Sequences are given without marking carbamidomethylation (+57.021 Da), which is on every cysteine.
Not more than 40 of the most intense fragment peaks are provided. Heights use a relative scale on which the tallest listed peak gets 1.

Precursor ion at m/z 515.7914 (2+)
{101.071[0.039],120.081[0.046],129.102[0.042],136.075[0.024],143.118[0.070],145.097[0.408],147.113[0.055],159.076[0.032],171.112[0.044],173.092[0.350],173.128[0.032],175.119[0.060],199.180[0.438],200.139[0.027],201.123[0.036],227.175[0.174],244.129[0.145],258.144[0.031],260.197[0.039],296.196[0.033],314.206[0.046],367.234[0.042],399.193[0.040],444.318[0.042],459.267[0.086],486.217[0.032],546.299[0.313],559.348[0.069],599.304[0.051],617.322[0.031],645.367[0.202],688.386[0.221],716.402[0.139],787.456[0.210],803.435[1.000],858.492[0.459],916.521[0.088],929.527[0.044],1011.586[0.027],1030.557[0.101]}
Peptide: TAAVEDALLK [almost certain, 99%]
PTMs: none; Chemical formula: C45H79N11O16; Precursor mass error: -2.3 ppm; Share of listed intensity explained: 39%; Neutral mass: 1029.568 Da; Residues whose order the peaks leave open: A7-L8
Marked peaks: y1-H2O (129.102), a2 (145.097), y1 (147.113), b2 (173.092), b3 (244.129), y2 (260.197), y4 (444.318), y5 (559.348), y6 (688.386), y7 (787.456), y8 (858.492), y9 (929.527)

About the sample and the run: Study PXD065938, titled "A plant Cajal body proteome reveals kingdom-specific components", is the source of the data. Material from Nicotiana benthamiana was analysed. Sample conditions: material: leaf nuclear fractions and isolated Cajal bodies; extract: fluorescence-activated sorted nuclei and particles, crosslink reversed; method: label-free, Orbitrap Exploris 480, top20 HCD; pooled peak list. Peptides were generated by digestion with trypsin. Charge deconvolution was applied to those fragments whose charge was readable.